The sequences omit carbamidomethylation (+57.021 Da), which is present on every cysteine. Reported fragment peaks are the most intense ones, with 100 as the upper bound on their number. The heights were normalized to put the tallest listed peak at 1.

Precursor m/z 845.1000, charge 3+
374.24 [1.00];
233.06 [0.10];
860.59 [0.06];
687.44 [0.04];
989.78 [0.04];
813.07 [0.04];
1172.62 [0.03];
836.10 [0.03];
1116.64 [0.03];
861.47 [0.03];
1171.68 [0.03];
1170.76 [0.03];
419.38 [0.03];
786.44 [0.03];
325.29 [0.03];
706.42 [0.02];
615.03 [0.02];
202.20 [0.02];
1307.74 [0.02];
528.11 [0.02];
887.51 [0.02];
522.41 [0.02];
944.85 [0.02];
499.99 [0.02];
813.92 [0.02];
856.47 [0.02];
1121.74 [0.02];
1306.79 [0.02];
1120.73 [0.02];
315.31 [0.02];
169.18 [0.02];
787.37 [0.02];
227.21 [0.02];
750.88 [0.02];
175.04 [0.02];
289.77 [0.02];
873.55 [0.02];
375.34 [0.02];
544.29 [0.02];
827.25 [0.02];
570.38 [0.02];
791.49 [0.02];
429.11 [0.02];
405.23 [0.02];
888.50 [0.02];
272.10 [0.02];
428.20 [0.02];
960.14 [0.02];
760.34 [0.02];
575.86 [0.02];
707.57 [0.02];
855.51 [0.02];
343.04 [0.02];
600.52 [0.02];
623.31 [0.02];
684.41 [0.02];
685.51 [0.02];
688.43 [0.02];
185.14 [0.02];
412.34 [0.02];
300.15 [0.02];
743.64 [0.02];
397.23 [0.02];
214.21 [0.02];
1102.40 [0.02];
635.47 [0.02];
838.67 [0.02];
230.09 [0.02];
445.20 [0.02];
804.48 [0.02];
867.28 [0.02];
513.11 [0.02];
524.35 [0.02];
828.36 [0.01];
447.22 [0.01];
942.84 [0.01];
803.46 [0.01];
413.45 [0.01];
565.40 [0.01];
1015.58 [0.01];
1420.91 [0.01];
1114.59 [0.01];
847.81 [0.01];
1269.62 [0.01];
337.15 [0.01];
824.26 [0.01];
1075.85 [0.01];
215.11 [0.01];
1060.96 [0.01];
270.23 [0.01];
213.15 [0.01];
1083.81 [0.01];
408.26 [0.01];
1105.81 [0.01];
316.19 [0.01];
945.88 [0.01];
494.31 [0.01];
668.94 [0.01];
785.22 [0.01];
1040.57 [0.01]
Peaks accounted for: 522.41 is y4; 706.42 is y6; 860.59 is y8; 1306.79 is y12; 887.51 is y16^2+; 202.20 is b2; 315.31 is b3; 786.44 is y7-NH3; 856.47 is b8-NH3; 861.47 is y8 M+1
Call: SNLQTSELLQIGEMEGPALDLFK (prob. 0.90)
Modified residues: none
Chemical formula: C111H181N27O38S
Calculated monoisotopic mass: 2532.2782 Da
Matched intensity: 9%
Bond coverage: 7 of 22
Precursor neutral mass: 2532.278 Da

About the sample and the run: Derived from Arabidopsis thaliana. Conditions of this sample: treatment: mock; material: seedlings; time: 2 h treatment; extract: anti-GFP immunoprecipitate, MAKR5 gel band 60-100 kDa. Peptides were produced with trypsin as the protease. Spectra were acquired on Orbitrap Fusion. Fragment masses are of low resolution, good to about 0.5 m/z.